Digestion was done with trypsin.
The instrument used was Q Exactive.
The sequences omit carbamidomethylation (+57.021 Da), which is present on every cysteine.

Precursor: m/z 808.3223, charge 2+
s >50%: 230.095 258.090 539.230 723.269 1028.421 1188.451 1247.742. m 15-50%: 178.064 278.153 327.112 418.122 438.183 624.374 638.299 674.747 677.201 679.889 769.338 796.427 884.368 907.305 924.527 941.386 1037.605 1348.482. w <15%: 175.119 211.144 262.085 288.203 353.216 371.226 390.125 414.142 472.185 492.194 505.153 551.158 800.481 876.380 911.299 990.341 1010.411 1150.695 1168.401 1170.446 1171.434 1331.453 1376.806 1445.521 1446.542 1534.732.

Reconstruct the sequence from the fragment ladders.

The precursor sits at m/z 808.3223 with charge 2+, so the neutral mass is 1614.630 Da.

y-ion series, C-terminus onward, starting at 19.018 (water plus a proton):
y2 278.153: +259.135 = possibly K + M
y3 438.183: +160.030 = C(+57.02)
y4 539.230: +101.047 = T
y5 638.299: +99.069 = V
y6 769.338: +131.039 = M
y7 884.368: +115.030 = D
y8 941.386: +57.018 = G
y9 1028.421: +87.035 = S
y10 1188.451: +160.030 = C(+57.02)
y11 1348.482: +160.031 = C(+57.02)
y12 1445.521: +97.039 = P
Interval from the last y ion to the full peptide (MH+): 170.12 = possibly A + V, or G + L/I

Together the steps give [170.12 Da]PCCSGDMVTC[259.135 Da], with each open stretch written as its mass.

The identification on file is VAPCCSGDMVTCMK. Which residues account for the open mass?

- VA: calculated 170.106, observed 170.12
- MK: calculated 259.135, observed 259.135
Calculated mass 1614.633 Da; observed 1614.630 Da.

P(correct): 0.99
Annotated peaks: PC-CO internal = 230.095 | PC internal = 258.090 | TC internal = 262.085 | y2 = 278.153 | PCC internal = 418.122 | y3 = 438.183 | MVTC internal = 492.194 | PCCS internal = 505.153 | y4 = 539.230 | y5 = 638.299 | y11++ = 674.747 | PCCSGD internal = 677.201 | y12++ = 723.269 | y6 = 769.338 | y7 = 884.368 | y8 = 941.386 | y9-H2O = 1010.411 | y9 = 1028.421 | y10-H2O = 1170.446 | y10-NH3 = 1171.434 | y10 = 1188.451 | y11-NH3 = 1331.453 | y11 = 1348.482 | y12 = 1445.521